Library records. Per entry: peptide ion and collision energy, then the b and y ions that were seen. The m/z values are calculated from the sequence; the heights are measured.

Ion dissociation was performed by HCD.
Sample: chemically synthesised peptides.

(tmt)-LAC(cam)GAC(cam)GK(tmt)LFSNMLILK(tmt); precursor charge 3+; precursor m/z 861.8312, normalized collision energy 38
343.254 59 b1
376.276 88 y1
414.291 32 b2
489.360 74 y2
574.322 12 b3
602.444 44 y3
631.344 9 b4
638.849 53 b8^2+
695.391 47 b9^2+
702.381 12 b5
715.528 26 y4
768.925 32 b10^2+
812.441 21 b11^2+
846.568 15 y5
861.541 100 y11^2+
869.463 71 b12^2+
934.983 53 b13^2+
941.557 9 y12^2+
960.611 6 y6
977.075 6 y13^2+
991.525 47 b14^2+
1005.586 15 y14^2+
1047.643 18 y7
1048.067 41 b15^2+
1085.601 15 y15^2+
1104.609 6 b16^2+
1121.120 21 y16^2+
1194.712 15 y8

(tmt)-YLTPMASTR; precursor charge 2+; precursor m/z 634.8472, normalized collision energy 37
175.119 65 y1
276.167 9 y2
363.199 7 y3
393.234 76 b1
434.236 7 y4
506.318 55 b2
565.276 5 y5
607.365 100 b3
662.329 58 y6
763.377 31 y7
835.459 38 b5
876.461 54 y8
906.496 23 b6
993.528 14 b7

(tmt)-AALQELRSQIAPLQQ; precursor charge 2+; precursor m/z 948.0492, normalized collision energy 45
147.076 20 y1
275.135 9 y2
301.207 100 b1
372.244 100 b2
485.328 60 b3
506.311 13 b7^2+
549.827 6 b8^2+
556.309 6 y5
613.387 63 b4
613.856 17 b9^2+
670.398 14 b10^2+
742.430 77 b5
855.514 16 b6
1098.647 7 b8
1153.669 5 y10
1226.705 8 b9
1339.790 4 b10

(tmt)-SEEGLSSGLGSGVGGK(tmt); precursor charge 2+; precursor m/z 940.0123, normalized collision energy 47
317.202 84 b1
376.276 30 y1
433.297 29 y2
446.245 91 b2
490.319 62 y3
575.287 80 b3
589.387 12 y4
632.309 100 b4
646.409 15 y5
717.393 46 y14^2+
733.441 9 y6
745.393 31 b5
790.462 14 y7
832.425 17 b6
903.546 2 y8
919.457 8 b7
960.568 3 y9
976.478 15 b8
1047.600 2 y10
1089.562 2 b9
1134.632 2 y11
1146.584 3 b10
1233.616 2 b11

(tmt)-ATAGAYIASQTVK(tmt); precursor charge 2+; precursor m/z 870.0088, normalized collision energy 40
301.207 58 b1
376.276 74 y1
402.255 52 b2
473.292 31 b3
475.344 27 y2
530.314 67 b4
576.392 23 y3
601.351 100 b5
704.450 8 y4
764.414 84 b6
791.482 16 y5
862.520 15 y6
877.498 28 b7
948.535 16 b8
975.604 5 y7
1035.567 6 b9
1138.667 3 y8
1163.626 3 b10
1264.673 2 b11
1266.725 2 y10
1337.763 1 y11

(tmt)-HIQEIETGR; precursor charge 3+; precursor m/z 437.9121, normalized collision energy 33
175.119 7 y1
184.118 6 b1^2+
232.140 7 y2
240.660 3 b2^2+
288.161 1 y5^2+
304.690 31 b3^2+
333.188 32 y3
367.229 100 b1
369.211 26 b4^2+
462.231 55 y4
480.313 45 b2
575.315 32 y5
608.372 10 b3
704.357 28 y6
737.414 15 b4
832.416 7 y7
850.498 1 b5

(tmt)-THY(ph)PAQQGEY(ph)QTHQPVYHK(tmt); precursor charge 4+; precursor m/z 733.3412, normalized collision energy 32
257.171 13 y2^2+
331.218 6 b1
338.703 14 y3^2+
356.157 43 b3^2+
376.276 28 y1
404.683 10 b4^2+
436.763 53 y5^2+
440.202 57 b5^2+
468.277 35 b2
504.231 62 b6^2+
513.335 37 y2
568.260 58 b7^2+
596.771 11 b8^2+
599.284 13 y12^3+
641.970 8 y13^3+
644.262 9 b13^3+
661.292 15 b9^2+
676.398 39 y3
683.875 10 y9^2+
684.656 8 y14^3+
686.948 26 b14^3+
711.306 58 b3
740.686 28 y16^3+
752.322 11 b16^3+
782.807 9 b10^2+
805.390 25 y10^2+
869.911 10 y11^2+
872.519 100 y5
879.396 37 b5
898.422 76 y12^2+
1007.455 29 b6

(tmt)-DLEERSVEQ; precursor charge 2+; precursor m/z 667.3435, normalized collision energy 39
147.076 43 y1
276.119 7 y2
345.197 100 b1
375.187 2 y3
436.737 43 b5^2+
458.281 33 b2
480.253 28 b6^2+
529.788 15 b7^2+
587.324 80 b3
594.309 62 b8^2+
618.321 25 y5
716.366 32 b4
747.363 31 y6
872.468 2 b5
876.406 8 y7
989.490 43 y8
1187.611 2 b8

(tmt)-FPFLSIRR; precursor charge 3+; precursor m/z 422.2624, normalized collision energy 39
175.119 45 y1
222.656 3 y3^2+
266.172 4 y4^2+
322.714 5 y5^2+
331.220 3 y2
377.239 100 b1
396.248 3 y6^2+
444.304 3 y3
444.774 54 y7^2+
474.291 7 b2
531.336 11 y4
545.834 3 b7^2+
621.360 35 b3
644.420 4 y5
734.444 5 b4
791.489 3 y6
821.476 3 b5
888.541 4 y7

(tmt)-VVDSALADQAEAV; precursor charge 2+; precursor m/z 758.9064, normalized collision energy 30
118.086 10 y1
189.123 13 y2
318.166 3 y3
329.239 7 b1
389.203 4 y4
428.307 5 b2
543.334 19 b3
630.366 10 b4
701.403 99 b5
814.487 100 b6
885.524 68 b7
1000.551 41 b8
1128.610 24 b9
1199.647 12 b10
1328.690 4 b11

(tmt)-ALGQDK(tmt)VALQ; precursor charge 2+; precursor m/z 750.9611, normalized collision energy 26
147.076 4 y1
301.207 9 b1
331.198 1 y3
414.291 11 b2
471.313 3 b3
536.332 7 b6^2+
585.866 27 b7^2+
599.371 4 b4
621.385 51 b8^2+
677.927 100 b9^2+
714.398 31 b5
787.524 28 y5
902.551 4 y6
1030.609 3 y7
1071.656 2 b6
1087.631 16 y8
1170.725 3 b7
1200.715 14 y9
1241.762 2 b8
1354.846 3 b9

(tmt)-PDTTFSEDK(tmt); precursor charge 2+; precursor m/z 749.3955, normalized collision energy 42
376.276 98 y1
442.250 100 b2
491.303 21 y2
543.298 22 b3
620.345 9 y3
644.345 16 b4
707.377 16 y4
791.414 9 b5
854.446 7 y5
878.446 6 b6
955.493 6 y6
1007.488 4 b7
1056.541 6 y7
1122.515 6 b8